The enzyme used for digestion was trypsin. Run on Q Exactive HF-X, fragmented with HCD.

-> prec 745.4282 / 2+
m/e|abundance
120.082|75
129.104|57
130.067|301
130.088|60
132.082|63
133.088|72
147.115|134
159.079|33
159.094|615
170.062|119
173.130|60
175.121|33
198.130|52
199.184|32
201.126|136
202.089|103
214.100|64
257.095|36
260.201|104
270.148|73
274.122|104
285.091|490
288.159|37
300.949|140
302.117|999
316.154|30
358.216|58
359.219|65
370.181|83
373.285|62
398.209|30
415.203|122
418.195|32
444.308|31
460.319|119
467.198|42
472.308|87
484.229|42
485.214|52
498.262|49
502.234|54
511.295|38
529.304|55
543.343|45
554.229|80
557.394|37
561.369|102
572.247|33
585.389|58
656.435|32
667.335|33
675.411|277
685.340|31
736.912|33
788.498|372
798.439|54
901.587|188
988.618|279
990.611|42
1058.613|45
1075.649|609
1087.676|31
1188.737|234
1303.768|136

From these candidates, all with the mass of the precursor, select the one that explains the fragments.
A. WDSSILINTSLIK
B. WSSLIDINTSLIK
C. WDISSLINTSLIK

Selected: C, WDISSLINTSLIK. Count of matched b and y ions: 11 for A, 9 for B and 15 for C.

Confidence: confident
Matched peaks: b2 (302.117); imm(W) (159.094); y10 (1075.649); y7 (788.498); y9 (988.618); y6 (675.411); y11 (1188.737); y8 (901.587); y12 (1303.768); internal IS (201.126); y1 (147.115); b3 (415.203); y4 (460.319); a2 (274.122); y2 (260.201); y5 (561.369); internal ISS-H2O (270.148); y3 (373.285); y1-NH3 (130.088); internal IS-CO (173.130); y1-H2O (129.104); b4 (502.234); b4-H2O (484.229); internal ISS (288.159); precursor-NH3²⁺ (736.912); internal DIS (316.154)